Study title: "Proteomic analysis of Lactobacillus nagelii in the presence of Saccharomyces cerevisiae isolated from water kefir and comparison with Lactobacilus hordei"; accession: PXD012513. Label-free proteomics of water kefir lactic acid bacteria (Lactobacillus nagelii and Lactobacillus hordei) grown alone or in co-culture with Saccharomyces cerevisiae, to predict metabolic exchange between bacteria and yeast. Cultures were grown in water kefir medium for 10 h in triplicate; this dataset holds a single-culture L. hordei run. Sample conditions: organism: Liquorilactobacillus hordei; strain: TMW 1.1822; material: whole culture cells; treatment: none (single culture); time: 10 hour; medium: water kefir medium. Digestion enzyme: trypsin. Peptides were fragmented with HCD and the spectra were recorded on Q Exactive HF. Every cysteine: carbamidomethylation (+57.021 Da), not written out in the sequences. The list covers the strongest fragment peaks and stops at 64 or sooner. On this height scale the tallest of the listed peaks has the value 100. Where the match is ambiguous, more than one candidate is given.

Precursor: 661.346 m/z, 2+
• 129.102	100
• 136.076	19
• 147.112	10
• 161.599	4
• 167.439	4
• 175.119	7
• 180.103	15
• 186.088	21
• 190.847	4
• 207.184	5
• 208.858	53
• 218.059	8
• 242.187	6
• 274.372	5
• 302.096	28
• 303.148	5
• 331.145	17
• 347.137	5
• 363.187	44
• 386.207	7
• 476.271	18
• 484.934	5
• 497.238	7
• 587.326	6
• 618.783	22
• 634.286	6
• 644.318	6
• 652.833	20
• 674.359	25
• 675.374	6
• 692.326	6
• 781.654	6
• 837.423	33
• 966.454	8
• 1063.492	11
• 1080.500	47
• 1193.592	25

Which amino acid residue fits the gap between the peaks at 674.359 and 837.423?
The gap amounts to 163.064; the matching residue is tyrosine (Y) at residue mass 163.063.

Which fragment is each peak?
y1 +R at 175.119, y5 at 587.326, y6 +S at 674.359, y7 +Y at 837.423, y9 +NE at 1080.500, y10 +L at 1193.592, b2 +KL at 242.187, precursor-NH3^2 at 652.833, immonium Y at 136.076

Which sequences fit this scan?
* KLNEYSGNLQR [almost certain]

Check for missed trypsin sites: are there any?
1 (after K1).

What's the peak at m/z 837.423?
That peak, m/z 837.423, is y7: the last 7 residues (YSGNLQR), charge 1+.

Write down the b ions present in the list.
b2.